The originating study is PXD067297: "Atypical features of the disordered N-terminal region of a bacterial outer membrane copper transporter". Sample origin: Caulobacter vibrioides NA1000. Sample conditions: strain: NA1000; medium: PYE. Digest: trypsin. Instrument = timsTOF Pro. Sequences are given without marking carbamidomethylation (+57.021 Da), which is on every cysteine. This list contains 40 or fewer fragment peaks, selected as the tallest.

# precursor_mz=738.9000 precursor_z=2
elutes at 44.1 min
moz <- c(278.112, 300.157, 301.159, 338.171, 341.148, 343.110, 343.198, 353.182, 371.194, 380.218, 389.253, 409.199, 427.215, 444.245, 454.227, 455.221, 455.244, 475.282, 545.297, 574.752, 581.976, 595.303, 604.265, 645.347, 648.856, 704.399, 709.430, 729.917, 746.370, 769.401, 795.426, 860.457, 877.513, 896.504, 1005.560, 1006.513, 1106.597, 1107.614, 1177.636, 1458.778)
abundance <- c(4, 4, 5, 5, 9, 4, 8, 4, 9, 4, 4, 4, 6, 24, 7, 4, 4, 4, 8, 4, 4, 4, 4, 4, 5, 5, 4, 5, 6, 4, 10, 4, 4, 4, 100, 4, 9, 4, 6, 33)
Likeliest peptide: LGEATPLTSFAEIK
How sure: 90%
Other contenders: none
Calculated monoisotopic mass: 1475.7872 Da | Mass error: -1.2 ppm | Bond coverage: 4 of 13 | From protein: TetR-family transcriptional regulator (CCNA_03296, A0A0H3CCR9) | Location: 111-124 | Protein's organism: Caulobacter vibrioides | Stretches of unproven order: L1-E3, P6-L7, T8-K14
Annotated peaks:
* 300.157 = b3
* 343.198 = a4
* 353.182 = b4-H2O
* 371.194 = b4
* 454.227 = b5-H2O
* 545.297 = y10-NH3++
* 645.347 = y12-NH3++
* 795.426 = y7
* 1005.560 = y9
* 1106.597 = y10
* 1177.636 = y11